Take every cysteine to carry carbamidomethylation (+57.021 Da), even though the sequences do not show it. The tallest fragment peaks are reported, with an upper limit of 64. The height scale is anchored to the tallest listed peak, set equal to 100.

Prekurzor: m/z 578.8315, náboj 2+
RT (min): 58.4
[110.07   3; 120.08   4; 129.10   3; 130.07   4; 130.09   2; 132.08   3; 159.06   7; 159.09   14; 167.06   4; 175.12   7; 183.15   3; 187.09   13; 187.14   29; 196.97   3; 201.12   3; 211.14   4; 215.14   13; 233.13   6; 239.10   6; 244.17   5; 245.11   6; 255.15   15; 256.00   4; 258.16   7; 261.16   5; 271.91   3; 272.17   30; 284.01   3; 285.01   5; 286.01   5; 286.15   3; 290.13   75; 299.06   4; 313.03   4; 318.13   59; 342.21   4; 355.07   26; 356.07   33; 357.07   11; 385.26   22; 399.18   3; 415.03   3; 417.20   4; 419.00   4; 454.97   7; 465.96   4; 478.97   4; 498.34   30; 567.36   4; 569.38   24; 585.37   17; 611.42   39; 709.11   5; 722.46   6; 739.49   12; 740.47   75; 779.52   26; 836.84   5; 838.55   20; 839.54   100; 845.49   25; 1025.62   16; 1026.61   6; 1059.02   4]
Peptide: MWVQ(+0.98)LLIPR
Est. probability: 99%
PTMs: deamidation on Q4; Chemical formula: C55H89N13O12S; Intensity explained: 56%; Source protein: Proteasome activator complex subunit 3 (PSME3, P61289); Location: 138-146; Protein's organism: Homo sapiens; Order not shown by the fragments: none
Explained peaks: 159.09 -> imm(W), 175.12 -> y1+, 183.15 -> int(IP-CO), 211.14 -> int(IP), 255.15 -> y2-NH3+, 258.16 -> int(WV-CO), 272.17 -> y2+, 286.15 -> int(WV), 290.13 -> a2+, 318.13 -> b2+, 342.21 -> int(VQ(+0.98)L), 385.26 -> y3+, 399.18 -> b3-H2O+, 417.20 -> b3+, 498.34 -> y4+, 611.42 -> y5+, 740.47 -> y6+, 839.54 -> y7+, 1025.62 -> y8+

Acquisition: Origin (species): Homo sapiens. Proteins were digested with trypsin. The technique used to fragment the peptides was HCD.